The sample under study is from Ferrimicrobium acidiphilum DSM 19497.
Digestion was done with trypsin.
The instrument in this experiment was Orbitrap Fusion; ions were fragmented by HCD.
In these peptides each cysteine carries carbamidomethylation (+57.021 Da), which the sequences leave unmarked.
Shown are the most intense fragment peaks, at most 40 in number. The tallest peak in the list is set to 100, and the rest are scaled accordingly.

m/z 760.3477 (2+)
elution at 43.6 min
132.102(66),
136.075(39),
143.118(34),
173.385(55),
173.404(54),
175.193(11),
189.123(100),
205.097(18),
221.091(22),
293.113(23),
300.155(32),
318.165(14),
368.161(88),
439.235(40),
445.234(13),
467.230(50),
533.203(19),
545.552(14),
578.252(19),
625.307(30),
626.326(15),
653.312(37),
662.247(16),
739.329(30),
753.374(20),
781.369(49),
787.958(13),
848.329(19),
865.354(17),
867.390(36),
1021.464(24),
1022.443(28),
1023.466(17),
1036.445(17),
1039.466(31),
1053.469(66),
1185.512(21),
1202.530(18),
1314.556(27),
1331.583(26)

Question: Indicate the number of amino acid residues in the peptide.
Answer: A total of 13 residues.

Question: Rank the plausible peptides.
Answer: YGFVWQGNSYEGL [99%]

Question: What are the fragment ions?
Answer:
132.102: y1
136.075: immonium Y
189.123: y2
205.097: int. GF
221.091: b2
293.113: int. YE
300.155: y3-H2O
318.165: y3
368.161: b3
439.235: a4
467.230: b4
653.312: b5
739.329: y7
753.374: a6
781.369: b6
867.390: y8
1021.464: b9-H2O
1022.443: b9-NH3
1036.445: y9-NH3
1039.466: b9
1053.469: y9
1185.512: b10-NH3
1202.530: b10
1314.556: b11-NH3
1331.583: b11

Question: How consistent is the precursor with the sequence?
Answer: The theoretical value, m/z 760.3462, yields a relative error of +1.9 ppm.